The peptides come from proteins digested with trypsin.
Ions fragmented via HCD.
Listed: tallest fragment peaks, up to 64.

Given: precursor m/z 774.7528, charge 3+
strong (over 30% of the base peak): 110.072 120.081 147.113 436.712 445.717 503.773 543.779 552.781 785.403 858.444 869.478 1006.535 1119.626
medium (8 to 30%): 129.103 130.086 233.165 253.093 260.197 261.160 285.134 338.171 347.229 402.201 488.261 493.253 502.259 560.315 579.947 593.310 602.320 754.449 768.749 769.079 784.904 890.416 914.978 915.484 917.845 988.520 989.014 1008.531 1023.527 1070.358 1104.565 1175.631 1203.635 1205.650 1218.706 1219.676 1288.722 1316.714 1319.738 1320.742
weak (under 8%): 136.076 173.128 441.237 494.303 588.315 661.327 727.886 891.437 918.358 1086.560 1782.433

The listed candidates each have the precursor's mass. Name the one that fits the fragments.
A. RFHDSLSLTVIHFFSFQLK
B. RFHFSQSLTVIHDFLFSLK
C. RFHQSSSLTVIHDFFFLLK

RFHFSQSLTVIHDFLFSLK, choice B. Tally of matched b and y ions: 3 for A, 28 for B and 3 for C.

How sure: 0.99
Fragment assignments: 110.07 [imm(H)] | 120.08 [imm(F)] | 129.10 [y1-H2O] | 130.09 [y1-NH3] | 147.11 [y1] | 233.17 [int FL-CO] | 253.09 [int HD] | 260.20 [y2] | 261.16 [int FL] | 285.13 [int FH] | 338.17 [b5 2+] | 347.23 [y3] | 402.20 [b6 2+] | 436.71 [b7-H2O 2+] | 441.24 [b3] | 445.72 [b7 2+] | 493.25 [b8-H2O 2+] | 494.30 [y4] | 502.26 [b8 2+] | 503.77 [y8 2+] | 543.78 [b9-H2O 2+] | 552.78 [b9 2+] | 560.32 [y9 2+] | 588.32 [b4] | 593.31 [b10-H2O 2+] | 602.32 [b10 2+] | 754.45 [y6] | 768.75 [parent-H2O 3+] | 769.08 [parent-NH3 3+] | 784.90 [b13 2+] | 858.44 [b14 2+] | 869.48 [y7] | 890.42 [b7] | 914.98 [b15 2+] | 915.48 [b15 2+ M+1] | 988.52 [b16 2+] | 1006.54 [y8] | 1023.53 [b17-NH3 2+] | 1086.56 [b9-H2O] | 1104.57 [b9] | 1119.63 [y9] | 1175.63 [a10] | 1203.64 [b10] | 1218.71 [y10] | 1288.72 [a11] | 1316.71 [b11] | 1319.74 [y11]